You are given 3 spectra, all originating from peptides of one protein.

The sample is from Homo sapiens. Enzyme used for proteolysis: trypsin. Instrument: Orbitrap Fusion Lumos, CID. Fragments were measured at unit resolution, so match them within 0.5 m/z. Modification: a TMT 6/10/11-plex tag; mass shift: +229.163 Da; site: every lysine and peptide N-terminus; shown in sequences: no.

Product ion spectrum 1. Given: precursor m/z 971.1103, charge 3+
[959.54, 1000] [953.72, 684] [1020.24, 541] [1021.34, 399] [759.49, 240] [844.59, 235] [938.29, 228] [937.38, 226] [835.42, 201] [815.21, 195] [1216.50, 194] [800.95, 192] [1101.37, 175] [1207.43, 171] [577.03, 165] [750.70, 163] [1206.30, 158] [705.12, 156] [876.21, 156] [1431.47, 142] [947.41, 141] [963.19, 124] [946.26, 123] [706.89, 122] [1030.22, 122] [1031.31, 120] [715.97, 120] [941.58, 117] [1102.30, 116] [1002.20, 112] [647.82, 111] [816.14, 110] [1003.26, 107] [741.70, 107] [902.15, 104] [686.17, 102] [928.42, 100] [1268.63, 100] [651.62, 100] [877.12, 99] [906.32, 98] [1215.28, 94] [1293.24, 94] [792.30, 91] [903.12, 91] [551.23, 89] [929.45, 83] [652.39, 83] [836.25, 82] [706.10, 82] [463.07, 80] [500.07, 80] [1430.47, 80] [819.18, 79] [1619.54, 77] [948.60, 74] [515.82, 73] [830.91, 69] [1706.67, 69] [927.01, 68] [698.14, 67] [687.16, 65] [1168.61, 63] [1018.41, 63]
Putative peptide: GGGVWESGAANSQSTSWGSGNGANSGGSR (0.99)
Marked peaks: 463.07 [y5]; 500.07 [b4]; 551.23 [b10++]; 577.03 [y6]; 686.17 [b5]; 698.14 [y15++]; 705.12 [y8]; 706.10 [y8 M+1]; 741.70 [y16++]; 759.49 [b14++]; 815.21 [b6]; 816.14 [b6 M+1]; 819.18 [y9]; 876.21 [y10]; 877.12 [y10 M+1]; 902.15 [b7]; 937.38 [b17-H2O++]; 941.58 [y20++]; 946.26 [b17++ or y11-NH3]; 963.19 [y11]; 1002.20 [y12-H2O]; 1018.41 [b19++]; 1020.24 [y12]; 1021.34 [y12 M+1]; 1030.22 [b9]; 1101.37 [b10]; 1102.30 [b10 M+1]; 1206.30 [y13]; 1215.28 [b11]; 1268.63 [b25++]; 1293.24 [y14]; 1430.47 [b13]

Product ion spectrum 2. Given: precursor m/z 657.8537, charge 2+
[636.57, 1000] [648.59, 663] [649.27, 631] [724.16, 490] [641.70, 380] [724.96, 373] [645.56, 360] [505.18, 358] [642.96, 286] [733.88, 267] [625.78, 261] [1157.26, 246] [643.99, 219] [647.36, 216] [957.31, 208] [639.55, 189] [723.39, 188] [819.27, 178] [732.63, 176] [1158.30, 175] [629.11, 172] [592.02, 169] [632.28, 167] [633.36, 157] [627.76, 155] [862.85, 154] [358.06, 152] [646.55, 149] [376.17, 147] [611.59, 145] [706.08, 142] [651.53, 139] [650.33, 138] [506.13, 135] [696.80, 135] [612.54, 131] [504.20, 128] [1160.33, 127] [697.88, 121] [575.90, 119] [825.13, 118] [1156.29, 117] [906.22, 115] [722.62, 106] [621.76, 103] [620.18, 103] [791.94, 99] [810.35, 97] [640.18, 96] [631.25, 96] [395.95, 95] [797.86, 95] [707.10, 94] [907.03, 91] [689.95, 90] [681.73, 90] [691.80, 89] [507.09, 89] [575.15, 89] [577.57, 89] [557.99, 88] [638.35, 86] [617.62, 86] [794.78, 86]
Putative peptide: QFSNISFSR (0.99)
Marked peaks: 358.06 [b1]; 505.18 [b2]; 506.13 [b2 M+1]; 575.15 [b3-NH3]; 648.59 [p-H2O++]; 810.35 [y7]; 819.27 [b5]; 957.31 [y8]

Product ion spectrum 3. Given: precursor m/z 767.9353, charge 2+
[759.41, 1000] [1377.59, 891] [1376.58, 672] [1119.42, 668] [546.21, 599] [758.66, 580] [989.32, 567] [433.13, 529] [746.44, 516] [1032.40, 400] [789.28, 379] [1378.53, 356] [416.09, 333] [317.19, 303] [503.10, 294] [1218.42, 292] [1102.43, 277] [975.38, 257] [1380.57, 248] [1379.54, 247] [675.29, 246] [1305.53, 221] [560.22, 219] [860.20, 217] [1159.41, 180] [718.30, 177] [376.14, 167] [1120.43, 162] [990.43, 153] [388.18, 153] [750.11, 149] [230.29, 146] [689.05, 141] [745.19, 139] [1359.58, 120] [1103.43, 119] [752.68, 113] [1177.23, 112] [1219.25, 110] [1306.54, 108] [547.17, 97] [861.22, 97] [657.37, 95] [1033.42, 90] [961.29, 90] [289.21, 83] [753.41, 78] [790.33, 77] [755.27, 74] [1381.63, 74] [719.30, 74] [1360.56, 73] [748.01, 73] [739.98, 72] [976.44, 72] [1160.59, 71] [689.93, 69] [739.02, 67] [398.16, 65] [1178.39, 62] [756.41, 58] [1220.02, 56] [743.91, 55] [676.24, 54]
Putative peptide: SVSGWNELGK (0.99)
Marked peaks: 317.19 [b1]; 376.14 [y1]; 388.18 [a2]; 398.16 [b2-H2O]; 416.09 [b2]; 433.13 [y2]; 503.10 [b3]; 546.21 [y3]; 547.17 [y3 M+1]; 560.22 [b4]; 675.29 [y4]; 676.24 [y4 M+1]; 746.44 [b5]; 758.66 [p-H2O++]; 789.28 [y5]; 790.33 [y5 M+1]; 860.20 [b6]; 861.22 [b6 M+1]; 961.29 [a7]; 975.38 [y6]; 976.44 [y6 M+1]; 989.32 [b7]; 990.43 [b7 M+1]; 1032.40 [y7]; 1033.42 [y7 M+1]; 1102.43 [b8]; 1103.43 [b8 M+1]; 1119.42 [y8]; 1120.43 [y8 M+1]; 1159.41 [b9]; 1160.59 [b9 M+1]; 1218.42 [y9]; 1219.25 [y9 M+1]

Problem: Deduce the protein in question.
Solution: Trinucleotide repeat-containing gene 6A protein (TNRC6A, Q8NDV7).